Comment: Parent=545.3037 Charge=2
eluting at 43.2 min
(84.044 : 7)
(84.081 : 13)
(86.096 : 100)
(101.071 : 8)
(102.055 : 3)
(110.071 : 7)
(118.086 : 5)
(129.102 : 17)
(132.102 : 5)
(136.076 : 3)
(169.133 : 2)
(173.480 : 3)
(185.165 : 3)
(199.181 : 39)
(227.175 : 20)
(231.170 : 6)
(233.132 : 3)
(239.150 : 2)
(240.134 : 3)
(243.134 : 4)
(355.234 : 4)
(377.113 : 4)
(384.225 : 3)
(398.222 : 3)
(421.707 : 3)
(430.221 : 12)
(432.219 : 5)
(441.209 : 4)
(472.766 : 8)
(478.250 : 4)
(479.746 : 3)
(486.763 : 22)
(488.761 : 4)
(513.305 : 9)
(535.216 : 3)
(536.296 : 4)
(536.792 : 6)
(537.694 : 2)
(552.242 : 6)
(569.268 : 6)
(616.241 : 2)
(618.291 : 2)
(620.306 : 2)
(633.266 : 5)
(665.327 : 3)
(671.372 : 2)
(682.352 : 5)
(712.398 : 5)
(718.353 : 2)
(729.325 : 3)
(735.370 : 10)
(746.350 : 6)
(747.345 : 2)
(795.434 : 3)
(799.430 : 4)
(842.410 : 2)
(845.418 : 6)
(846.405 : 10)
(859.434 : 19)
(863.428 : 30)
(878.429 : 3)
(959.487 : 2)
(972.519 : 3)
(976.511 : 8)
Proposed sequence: ILQKDNM(+15.99)LV
Conf.: very strong
Close rivals: none close
Modifications: oxidation on M7
Elemental formula: C47H84N12O15S
Precursor mass error: +2.6 ppm
Explained intensity: 74%
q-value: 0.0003
Protein: Centrosomal protein of 290 kDa (CEP290, O15078)
Residues: 979-987
Measured neutral mass: 1088.593 Da
Stretches of unproven order: K4-N6
Fragment matches: imm. Q-NH3 = 84.04; imm. K-NH3 = 84.08; imm. L/I = 86.10; imm. Q = 101.07; y1 = 118.09; a2 = 199.18; b2 = 227.18; y2 = 231.17; b3 = 355.23; DNM(+15.99) internal = 377.11; b7-NH3++ = 421.71; b7++ = 430.22; y7++ = 432.22; b8-NH3++ = 478.25; b8++ = 486.76; y8++ = 488.76; precursor-CH4SO++ = 513.31; precursor-H2O++ = 536.30; precursor-NH3++ = 536.79; y6-CH4SO = 671.37; b6 = 712.40; y6 = 735.37; b7-CH4SO = 795.43; y7-CH4SO = 799.43; b7-NH3 = 842.41; y7-H2O = 845.42; y7-NH3 = 846.41; b7 = 859.43; y7 = 863.43; y8-NH3 = 959.49; b8 = 972.52; y8 = 976.51

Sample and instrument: The material is from Homo sapiens. Enzyme: none (no digestion step). Instrument: Orbitrap Fusion; fragmentation: HCD.